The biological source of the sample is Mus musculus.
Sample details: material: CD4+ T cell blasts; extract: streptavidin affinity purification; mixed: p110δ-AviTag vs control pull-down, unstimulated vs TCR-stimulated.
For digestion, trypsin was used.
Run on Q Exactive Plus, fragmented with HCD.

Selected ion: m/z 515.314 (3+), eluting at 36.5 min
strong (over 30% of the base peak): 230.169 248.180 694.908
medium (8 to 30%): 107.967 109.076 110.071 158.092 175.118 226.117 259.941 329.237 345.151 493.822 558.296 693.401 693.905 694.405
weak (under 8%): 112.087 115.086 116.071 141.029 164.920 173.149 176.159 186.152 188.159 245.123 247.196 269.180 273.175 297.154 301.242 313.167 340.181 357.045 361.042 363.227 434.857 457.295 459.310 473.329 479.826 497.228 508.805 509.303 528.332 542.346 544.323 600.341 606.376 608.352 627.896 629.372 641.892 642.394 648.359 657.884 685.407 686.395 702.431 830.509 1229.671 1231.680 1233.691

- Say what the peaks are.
  intact tag = 230.17, y1+ = 175.12, b5++ = 493.82, y5+ = 558.30, b1+ = 329.24, y1-NH3+ = 158.09, b7++ = 606.38, a1+ = 301.24, y9++ = 608.35, b9++ = 685.41, b2+ = 457.30, y8++ = 544.32, imm(R-NH3) = 112.09, PQA internal = 297.15, b3+ = 528.33, y2-NH3+ = 245.12, b8++ = 641.89, y7++ = 508.81, b6++ = 542.35

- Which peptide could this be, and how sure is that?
  (tmt)-VQATK(tmt)PQASR (firm, 99%)

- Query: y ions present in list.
  y1, y5, y7, y8 and y9.